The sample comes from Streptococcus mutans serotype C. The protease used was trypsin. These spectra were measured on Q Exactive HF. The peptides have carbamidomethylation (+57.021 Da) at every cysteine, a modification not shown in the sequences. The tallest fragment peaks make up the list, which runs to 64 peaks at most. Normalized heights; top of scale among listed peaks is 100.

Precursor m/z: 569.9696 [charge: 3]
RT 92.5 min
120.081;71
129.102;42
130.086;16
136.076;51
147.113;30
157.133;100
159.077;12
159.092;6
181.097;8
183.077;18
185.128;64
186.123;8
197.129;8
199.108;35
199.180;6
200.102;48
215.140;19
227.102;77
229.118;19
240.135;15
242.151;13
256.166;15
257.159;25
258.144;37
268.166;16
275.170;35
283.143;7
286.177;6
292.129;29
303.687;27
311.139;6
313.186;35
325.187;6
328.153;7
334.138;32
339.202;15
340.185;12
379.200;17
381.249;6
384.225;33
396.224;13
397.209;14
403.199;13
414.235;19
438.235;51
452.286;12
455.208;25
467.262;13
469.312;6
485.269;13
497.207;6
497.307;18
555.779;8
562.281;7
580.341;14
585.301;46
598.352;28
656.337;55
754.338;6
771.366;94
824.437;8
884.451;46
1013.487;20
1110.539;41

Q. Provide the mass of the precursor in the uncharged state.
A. A neutral mass of 1706.887 Da follows from (m/z − 1.00728) × 3.

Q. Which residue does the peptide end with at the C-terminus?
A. It is lysine (K).

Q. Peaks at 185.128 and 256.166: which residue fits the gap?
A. The spacing of 71.038 matches alanine (A), whose residue mass is 71.037.

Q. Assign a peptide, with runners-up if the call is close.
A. ALAQLTPEIDAFYQK (prob. 99%)

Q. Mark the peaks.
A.
imm. F	120.081
y1-H2O	129.102
y1-NH3	130.086
imm. Y	136.076
y1	147.113
a2	157.133
int. TP-H2O	181.097
b2	185.128
int. LT-H2O	197.129
int. TP	199.108
int. AQ	200.102
int. LT	215.140
int. PE	227.102
int. ID	229.118
int. QL	242.151
b3	256.166
y2-H2O	257.159
y2-NH3	258.144
y2	275.170
int. FY-CO	283.143
int. YQ	292.129
int. FY	311.139
int. LAQ	313.186
int. DAF	334.138
int. PEI	340.185
b4	384.225
int. AQLT	414.235
y3	438.235
a5	469.312
b5	497.307
y9²⁺	555.779
b6-H2O	580.341
y4	585.301
b6	598.352
y5	656.337
y6-NH3	754.338
y6	771.366
y7	884.451
y8	1013.487
y9	1110.539

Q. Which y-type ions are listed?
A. y1, y2, y3, y4, y5, y6, y7, y8 and y9.